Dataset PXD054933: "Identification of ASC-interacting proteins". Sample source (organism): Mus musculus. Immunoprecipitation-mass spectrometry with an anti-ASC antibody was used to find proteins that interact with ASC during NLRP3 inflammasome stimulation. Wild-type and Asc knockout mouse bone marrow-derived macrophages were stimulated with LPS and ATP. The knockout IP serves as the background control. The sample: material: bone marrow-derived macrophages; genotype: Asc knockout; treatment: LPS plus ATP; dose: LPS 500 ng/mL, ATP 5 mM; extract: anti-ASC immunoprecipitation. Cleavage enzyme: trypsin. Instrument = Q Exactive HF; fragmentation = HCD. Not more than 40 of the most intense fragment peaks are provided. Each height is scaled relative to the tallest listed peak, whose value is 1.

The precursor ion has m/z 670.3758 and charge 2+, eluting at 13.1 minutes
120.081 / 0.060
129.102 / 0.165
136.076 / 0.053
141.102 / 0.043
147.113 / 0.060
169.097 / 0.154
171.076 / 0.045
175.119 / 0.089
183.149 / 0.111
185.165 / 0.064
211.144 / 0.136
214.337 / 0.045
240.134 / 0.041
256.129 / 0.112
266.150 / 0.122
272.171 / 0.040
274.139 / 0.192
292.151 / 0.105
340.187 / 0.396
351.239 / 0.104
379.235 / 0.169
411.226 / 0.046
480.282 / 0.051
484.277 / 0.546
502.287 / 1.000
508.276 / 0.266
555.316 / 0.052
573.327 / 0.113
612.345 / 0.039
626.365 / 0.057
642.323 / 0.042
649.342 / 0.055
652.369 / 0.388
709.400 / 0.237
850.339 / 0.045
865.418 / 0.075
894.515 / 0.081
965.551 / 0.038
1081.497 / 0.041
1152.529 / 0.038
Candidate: VGFAAGKPPVSGPR
Assignment confidence: 90%
Share of listed intensity explained: 14% | Organism: Mus musculus | Order not fixed by the main ion series: V1-A4, G6-K7, P9-G12
Peaks accounted for: 709.40 = y7+, 129.10 = a2+, 175.12 = y1+, 894.52 = y9+, 120.08 = Imm-F, 272.17 = y2+, 612.35 = y6+, 965.55 = y10+